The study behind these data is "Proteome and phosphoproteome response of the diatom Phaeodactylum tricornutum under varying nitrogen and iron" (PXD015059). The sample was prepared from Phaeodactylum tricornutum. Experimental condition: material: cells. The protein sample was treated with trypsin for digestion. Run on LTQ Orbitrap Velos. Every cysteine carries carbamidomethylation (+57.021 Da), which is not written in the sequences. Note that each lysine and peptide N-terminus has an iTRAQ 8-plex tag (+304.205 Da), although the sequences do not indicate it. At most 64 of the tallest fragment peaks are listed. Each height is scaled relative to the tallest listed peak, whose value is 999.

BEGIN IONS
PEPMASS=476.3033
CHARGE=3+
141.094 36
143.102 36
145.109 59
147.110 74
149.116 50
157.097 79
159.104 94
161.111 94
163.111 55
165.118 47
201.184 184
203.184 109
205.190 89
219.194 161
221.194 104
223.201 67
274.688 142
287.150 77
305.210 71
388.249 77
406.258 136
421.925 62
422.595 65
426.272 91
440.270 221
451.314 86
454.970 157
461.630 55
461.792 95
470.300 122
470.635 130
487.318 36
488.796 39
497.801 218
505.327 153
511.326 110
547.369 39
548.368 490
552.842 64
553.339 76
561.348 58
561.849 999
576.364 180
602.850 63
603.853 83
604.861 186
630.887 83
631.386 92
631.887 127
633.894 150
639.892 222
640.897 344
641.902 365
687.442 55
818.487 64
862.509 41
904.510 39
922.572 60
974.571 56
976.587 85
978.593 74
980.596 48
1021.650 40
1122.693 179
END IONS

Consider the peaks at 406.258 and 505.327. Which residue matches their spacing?
The step is 99.069; valine (V) has residue mass 99.068 and matches it.

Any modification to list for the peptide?
No, none to report.

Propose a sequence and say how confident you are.
TVAFRPK
ID confidence: secure

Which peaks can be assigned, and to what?
548.368 -> y2; 440.270 -> b5^2+; 576.364 -> b3; 505.327 -> b2; 274.688 -> y2^2+; 406.258 -> b1; 470.635 -> p-H2O^3+ isotope; 470.300 -> p-H2O^3+; 511.326 -> y6^2+; 461.792 -> y5^2+; 426.272 -> y4^2+; 451.314 -> y1; 976.587 -> b6; 305.210 -> tag ion; 922.572 -> y5; 687.442 -> y3-NH3; 862.509 -> b5-NH3; 1021.650 -> y6; 488.796 -> b6^2+; 487.318 -> b2-H2O

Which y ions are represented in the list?
y1, y2, y4, y5 and y6.